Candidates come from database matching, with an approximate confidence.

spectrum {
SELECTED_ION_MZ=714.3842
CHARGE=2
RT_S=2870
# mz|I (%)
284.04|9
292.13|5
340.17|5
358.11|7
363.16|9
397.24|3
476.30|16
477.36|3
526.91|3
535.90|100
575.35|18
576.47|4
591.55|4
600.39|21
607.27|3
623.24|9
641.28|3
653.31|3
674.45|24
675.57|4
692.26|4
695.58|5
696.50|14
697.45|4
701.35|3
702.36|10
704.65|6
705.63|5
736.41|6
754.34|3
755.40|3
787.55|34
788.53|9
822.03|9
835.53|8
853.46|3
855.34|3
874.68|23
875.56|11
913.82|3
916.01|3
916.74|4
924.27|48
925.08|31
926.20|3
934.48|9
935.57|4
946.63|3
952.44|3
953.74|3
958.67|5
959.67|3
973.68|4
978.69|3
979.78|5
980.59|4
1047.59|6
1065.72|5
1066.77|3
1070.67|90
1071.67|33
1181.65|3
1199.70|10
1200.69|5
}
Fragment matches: 363.16 y(3) +TDK | 476.30 y(4) +I | 575.35 y(5) +V | 674.45 y(6) +V | 787.55 y(7) +I | 973.68 y(9) +GE | 1070.67 y(10) +P | 535.90 y(10)^2+ | 1199.70 y(11) +E | 600.39 y(11)^2+ | 358.11 b(3) +EVE | 641.28 b(6) +PGE | 754.34 b(7) +I | 853.46 b(8) +V | 952.44 b(9) +V | 1065.72 b(10) +I | 1181.65 y(11)-H2O | 340.17 b(3)-H2O | 623.24 b(6)-H2O | 736.41 b(7)-H2O | 835.53 b(8)-H2O | 934.48 b(9)-H2O | 1047.59 b(10)-H2O | 477.36 y(4) isotope | 576.47 y(5) isotope | 675.57 y(6) isotope | 788.53 y(7) isotope | 935.57 b(9)-H2O isotope | 1066.77 b(10) isotope | 1071.67 y(10) isotope | 1200.69 y(11) isotope
Proposed sequence: EVEPGEIVVITDK
Chance of being right: 0.99
Lower-ranked matches: none close
Mods: none
Theoretical neutral mass: 1426.7555 Da
Explained intensity: 65%
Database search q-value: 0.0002
Measured neutral mass: 1426.754 Da

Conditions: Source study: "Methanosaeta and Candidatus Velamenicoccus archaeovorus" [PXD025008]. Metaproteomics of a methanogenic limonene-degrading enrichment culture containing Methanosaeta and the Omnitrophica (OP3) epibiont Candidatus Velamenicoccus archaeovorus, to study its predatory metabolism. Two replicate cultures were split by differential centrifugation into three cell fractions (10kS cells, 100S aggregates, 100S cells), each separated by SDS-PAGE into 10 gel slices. Experimental condition: run type: fraction series; organism: Methanosaeta and Candidatus Velamenicoccus archaeovorus (enrichment culture); material: cells; medium: methanogenic medium with limonene as carbon source; extract: 10 000 S pellet (10kS cells); fraction: gel slice 01. Proteolysis: trypsin. These are CID spectra acquired on LTQ Orbitrap Velos. Fragment masses are of low resolution, good to about 0.5 m/z.